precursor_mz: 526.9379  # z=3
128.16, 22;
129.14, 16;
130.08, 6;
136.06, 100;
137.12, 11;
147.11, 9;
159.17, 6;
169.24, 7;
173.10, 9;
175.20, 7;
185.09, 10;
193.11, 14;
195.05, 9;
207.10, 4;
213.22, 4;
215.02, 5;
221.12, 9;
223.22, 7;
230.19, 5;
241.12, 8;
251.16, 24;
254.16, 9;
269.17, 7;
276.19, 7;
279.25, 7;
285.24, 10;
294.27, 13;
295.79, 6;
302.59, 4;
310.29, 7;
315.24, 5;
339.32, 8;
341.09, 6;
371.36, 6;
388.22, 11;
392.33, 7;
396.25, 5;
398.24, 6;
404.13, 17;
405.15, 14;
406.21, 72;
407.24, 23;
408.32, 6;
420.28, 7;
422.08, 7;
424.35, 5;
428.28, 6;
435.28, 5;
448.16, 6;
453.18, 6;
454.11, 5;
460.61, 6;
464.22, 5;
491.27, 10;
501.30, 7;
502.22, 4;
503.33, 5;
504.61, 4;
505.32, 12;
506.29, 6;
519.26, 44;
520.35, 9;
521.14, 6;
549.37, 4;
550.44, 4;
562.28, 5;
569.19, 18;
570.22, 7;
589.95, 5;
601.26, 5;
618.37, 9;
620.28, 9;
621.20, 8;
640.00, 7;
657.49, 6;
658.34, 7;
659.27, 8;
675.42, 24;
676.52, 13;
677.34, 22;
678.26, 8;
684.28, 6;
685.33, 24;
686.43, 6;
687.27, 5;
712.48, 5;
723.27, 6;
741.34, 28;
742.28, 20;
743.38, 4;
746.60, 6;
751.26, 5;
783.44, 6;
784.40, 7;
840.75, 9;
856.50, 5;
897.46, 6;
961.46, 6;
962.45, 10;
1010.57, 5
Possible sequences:
  [Acetyl]-LLHIVGYGDFQM[Oxidation]K: 0.85
Modified residues: acetylation on the N-terminus and oxidation on M12
Chemical formula: C73H111N17O20S
Calculated mass: 1577.7912 Da
Intensity explained: 48%
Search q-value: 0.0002
From protein: Pre-rRNA-processing protein TSR1 homolog (TSR1, Q2NL82)
Taxon: Homo sapiens
Matched peaks: 128.16 is a1; 136.06 is Imm-Y; 147.11 is y1; 241.12 is a2; 251.16 is b2-H2O; 269.17 is b2; 285.24 is y4^2+; 294.27 is y2; 388.22 is b3-H2O; 404.13 is y3-H2O; 406.21 is b3; 407.24 is b3 M+1; 491.27 is a4; 501.30 is b4-H2O; 519.26 is b4; 520.35 is b4 M+1; 569.19 is y4; 570.22 is y4 M+1; 618.37 is b5; 675.42 is b6; 676.52 is b6 M+1; 684.28 is y5; 712.48 is y12^2+; 741.34 is y6; 961.46 is y8; 1010.57 is b9

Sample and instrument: The study's record names Homo sapiens and Mus musculus. Conditions of this sample: extract: in-gel tryptic digest. The digestion used trypsin. Instrument: Orbitrap Fusion Lumos; fragmentation: HCD. Low-resolution MS/MS; allow 0.5 m/z on fragment masses.